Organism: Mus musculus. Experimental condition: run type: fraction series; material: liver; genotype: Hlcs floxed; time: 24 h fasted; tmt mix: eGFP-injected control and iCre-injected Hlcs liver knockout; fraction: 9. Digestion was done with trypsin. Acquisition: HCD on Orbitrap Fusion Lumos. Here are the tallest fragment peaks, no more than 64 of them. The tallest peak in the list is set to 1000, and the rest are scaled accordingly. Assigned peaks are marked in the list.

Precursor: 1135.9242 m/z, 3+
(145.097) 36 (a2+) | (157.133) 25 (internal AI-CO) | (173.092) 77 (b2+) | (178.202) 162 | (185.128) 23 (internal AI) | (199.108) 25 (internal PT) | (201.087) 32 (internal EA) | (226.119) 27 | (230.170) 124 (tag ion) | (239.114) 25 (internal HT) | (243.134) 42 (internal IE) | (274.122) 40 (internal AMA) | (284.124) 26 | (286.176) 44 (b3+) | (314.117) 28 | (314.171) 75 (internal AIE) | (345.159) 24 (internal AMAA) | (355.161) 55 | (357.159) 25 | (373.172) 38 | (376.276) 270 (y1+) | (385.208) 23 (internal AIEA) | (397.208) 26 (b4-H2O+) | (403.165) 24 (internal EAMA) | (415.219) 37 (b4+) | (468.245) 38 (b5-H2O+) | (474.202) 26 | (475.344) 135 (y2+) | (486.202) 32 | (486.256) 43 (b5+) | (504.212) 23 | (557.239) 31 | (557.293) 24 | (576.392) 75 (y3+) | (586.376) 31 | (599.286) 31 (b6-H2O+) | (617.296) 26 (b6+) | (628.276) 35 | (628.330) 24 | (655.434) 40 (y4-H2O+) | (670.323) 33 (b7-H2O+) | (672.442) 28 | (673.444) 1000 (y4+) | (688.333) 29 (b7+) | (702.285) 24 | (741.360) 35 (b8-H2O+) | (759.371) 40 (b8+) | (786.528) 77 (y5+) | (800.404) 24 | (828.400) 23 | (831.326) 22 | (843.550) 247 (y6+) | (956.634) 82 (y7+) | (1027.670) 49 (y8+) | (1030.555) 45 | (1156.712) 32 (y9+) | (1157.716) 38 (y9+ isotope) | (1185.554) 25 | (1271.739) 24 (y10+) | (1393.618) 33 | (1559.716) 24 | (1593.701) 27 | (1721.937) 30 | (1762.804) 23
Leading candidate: TAIEAMAAVFGGTQSLHTNSFDEALGLPTVK[+229.1629]
Estimated probability: 99%
Modifications: a TMT 6/10/11-plex tag on K31 | Chemical formula: C148[13C]4H242N37[15N]O48S | Share of listed intensity explained: 77% | Source protein: Methylmalonyl-CoA mutase, mitochondrial (Mmut, P16332) | Location: 368-398 | Taxon: Mus musculus